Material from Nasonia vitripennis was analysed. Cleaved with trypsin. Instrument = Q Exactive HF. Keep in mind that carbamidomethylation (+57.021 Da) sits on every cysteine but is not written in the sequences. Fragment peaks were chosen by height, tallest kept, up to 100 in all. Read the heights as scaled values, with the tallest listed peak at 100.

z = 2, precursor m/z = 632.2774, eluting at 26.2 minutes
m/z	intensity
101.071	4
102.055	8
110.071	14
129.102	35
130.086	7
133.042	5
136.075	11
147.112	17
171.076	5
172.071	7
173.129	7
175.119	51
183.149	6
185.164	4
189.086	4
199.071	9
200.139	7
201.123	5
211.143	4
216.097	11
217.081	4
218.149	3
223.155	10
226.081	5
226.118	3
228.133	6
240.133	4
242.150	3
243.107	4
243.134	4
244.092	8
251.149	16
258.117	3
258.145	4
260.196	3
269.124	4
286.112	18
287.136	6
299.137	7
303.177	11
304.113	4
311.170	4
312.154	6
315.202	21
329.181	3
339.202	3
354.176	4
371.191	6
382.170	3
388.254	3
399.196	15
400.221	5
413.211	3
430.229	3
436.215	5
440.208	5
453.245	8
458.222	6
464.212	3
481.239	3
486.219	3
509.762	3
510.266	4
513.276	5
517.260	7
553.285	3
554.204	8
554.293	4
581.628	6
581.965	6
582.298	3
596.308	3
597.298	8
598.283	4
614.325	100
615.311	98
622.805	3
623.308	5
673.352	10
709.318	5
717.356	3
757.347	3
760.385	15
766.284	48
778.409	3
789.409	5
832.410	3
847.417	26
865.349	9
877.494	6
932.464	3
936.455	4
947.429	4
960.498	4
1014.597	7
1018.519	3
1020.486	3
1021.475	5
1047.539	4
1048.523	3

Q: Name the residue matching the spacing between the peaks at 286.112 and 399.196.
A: Here the gap is 113.084, a match for leucine or isoleucine (L/I) with its residue mass of 113.084.

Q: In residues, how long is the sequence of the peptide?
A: 11 residues.

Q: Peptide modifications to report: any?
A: No modification to report.

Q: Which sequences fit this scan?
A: NGNLVPDSCCK - 99%

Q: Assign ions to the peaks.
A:
129.10,y1-18
130.09,y1-17
133.04,imm(C(cam))
147.11,y1
172.07,b2
258.12,a3
286.11,b3
382.17,b4-17
399.20,b4
481.24,b5-17
554.20,y4
766.28,y6
865.35,y7
Further peaks fit a co-eluting peptide: ESSLSSGVSDPAK [z=2] - b2 217.08, y2 218.15, b3 304.11, y3 315.20, y4 430.23, y5 517.26, y7 673.35, y8 760.39, y9 847.42, y10 960.50